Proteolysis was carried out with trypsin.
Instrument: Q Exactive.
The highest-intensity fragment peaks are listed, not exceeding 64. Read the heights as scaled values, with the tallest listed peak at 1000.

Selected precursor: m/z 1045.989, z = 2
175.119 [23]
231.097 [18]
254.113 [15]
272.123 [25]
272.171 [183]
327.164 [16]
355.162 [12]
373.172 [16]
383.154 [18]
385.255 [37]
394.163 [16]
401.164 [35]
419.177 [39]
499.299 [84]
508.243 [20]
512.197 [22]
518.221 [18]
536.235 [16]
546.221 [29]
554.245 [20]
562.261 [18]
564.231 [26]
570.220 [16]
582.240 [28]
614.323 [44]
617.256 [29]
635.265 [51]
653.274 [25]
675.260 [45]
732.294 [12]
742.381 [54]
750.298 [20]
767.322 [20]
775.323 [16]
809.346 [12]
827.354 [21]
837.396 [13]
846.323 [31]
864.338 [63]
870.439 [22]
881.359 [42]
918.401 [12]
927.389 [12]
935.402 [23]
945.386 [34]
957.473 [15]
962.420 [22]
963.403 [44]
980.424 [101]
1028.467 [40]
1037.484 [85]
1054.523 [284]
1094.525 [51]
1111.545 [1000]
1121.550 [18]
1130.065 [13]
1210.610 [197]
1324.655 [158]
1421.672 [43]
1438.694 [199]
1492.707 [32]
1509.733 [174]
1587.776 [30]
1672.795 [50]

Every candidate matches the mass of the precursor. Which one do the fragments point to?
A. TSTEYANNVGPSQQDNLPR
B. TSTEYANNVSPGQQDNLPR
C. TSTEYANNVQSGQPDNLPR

Candidate A.

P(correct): 0.99
Peak assignments:
mz,ion
175.12,y1
272.17,y2
385.26,y3
499.30,y4
614.32,y5
742.38,y6
870.44,y7
957.47,y8
1054.52,y9
1111.55,y10
1210.61,y11
1324.66,y12
1438.69,y13
1509.73,y14
1672.80,y15
419.18,b4
582.24,b5
653.27,b6
767.32,b7
881.36,b8
980.42,b9
1094.53,y10-NH3
1421.67,y13-NH3
1492.71,y14-NH3
272.12,b3-H2O
401.16,b4-H2O
564.23,b5-H2O
635.27,b6-H2O
750.30,b7-NH3
864.34,b8-NH3
962.42,b9-H2O
963.40,b9-NH3
554.25,a5
231.10,TE internal
394.16,TEY internal